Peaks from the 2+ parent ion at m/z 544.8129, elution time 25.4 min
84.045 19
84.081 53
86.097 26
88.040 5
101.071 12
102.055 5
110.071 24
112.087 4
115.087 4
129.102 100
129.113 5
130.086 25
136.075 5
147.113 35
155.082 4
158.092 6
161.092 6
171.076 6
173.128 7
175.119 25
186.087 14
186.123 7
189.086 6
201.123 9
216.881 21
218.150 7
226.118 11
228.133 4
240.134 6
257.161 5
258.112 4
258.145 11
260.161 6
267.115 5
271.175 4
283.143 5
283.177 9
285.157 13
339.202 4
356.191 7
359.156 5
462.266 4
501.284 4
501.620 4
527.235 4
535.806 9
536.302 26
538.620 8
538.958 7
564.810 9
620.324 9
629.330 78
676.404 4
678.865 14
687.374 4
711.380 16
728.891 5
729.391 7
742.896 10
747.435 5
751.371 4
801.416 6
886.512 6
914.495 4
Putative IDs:
1) NARATLSSIR, firm
Mods: none
Monoisotopic mass: 1087.6098 Da
Bonds covered: 6 of 9
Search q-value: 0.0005
Protein match: Large ribosomal subunit protein eL28 (Rpl28, P41105)
Taxon: Mus musculus
Residues whose order the peaks leave open: N1-A2, T5-L6
Interpreted peaks:
ion	m/z
Imm-L/I	86.097
precursor-NH3++	536.302
y1	175.119
b2	186.087
precursor-H2O++	535.806
y8-NH3	886.512
a2	158.092
b8	801.416
y7	747.435
Imm-R	129.113
y2-NH3	271.175
Imm-R-NH3	112.087
y4	462.266
y6	676.404
b9	914.495

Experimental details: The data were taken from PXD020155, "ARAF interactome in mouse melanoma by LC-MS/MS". organism=Mus musculus. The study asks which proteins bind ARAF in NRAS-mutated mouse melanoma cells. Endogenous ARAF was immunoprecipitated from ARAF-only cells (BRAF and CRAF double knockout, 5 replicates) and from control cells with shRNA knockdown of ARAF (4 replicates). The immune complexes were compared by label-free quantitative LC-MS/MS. Experimental condition: strain: NRAS-mutated mouse melanoma cells; material: cultured melanoma cells; medium: HAM F-12 with 10% fetal bovine serum; extract: anti-ARAF immunoprecipitation, on-bead tryptic digest. Enzyme used for proteolysis: trypsin. Instrument = Q Exactive HF-X; fragmentation = HCD.